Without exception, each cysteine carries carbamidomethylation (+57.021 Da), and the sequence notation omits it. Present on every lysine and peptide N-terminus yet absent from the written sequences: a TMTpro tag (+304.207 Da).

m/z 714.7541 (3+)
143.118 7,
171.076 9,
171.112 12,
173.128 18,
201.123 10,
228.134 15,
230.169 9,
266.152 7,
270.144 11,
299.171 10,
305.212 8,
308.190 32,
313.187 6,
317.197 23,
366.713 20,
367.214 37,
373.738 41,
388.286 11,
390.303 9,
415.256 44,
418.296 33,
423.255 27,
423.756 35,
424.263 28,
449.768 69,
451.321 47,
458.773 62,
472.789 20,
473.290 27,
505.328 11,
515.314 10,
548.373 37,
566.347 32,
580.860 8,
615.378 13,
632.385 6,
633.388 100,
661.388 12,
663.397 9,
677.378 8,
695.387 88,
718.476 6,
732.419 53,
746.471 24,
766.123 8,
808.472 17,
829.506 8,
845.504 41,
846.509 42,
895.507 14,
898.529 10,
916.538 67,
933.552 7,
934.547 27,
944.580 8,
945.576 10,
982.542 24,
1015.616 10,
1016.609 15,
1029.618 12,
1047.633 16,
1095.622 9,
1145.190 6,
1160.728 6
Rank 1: LSQLTSLLSSIEDK, 99%
Mods: only the fixed ones | Calculated mass: 2141.2440 Da | Neutral mass: 2141.240 Da | Residues whose order the peaks leave open: T5-S6
Interpreted peaks:
y1 +K: 451.321
y2 +D: 566.347
y3 +E: 695.387
y4 +I: 808.472
y5 +S: 895.507
y6 +S: 982.542
y7 +L: 1095.622
b1 +L: 418.296
b2 +S: 505.328
b3 +Q: 633.388
b4 +L: 746.471
b6 +TS: 934.547
b7 +L: 1047.633
b8 +L: 1160.728
y3-H2O: 677.378
b3-H2O: 615.378
b5-H2O: 829.506
b6-H2O: 916.538
b7-H2O: 1029.618
a1: 390.303
a4: 718.476
int. LTSL: 415.256
intact tag: 305.212

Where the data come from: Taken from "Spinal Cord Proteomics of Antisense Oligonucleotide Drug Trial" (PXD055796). Sample from Homo sapiens. The sample: run type: fraction series; material: spinal cord tissue; extract: high-pH reversed-phase peptide fraction; fraction: 28. The peptides come from proteins digested with trypsin. Measured on Orbitrap Astral (HCD).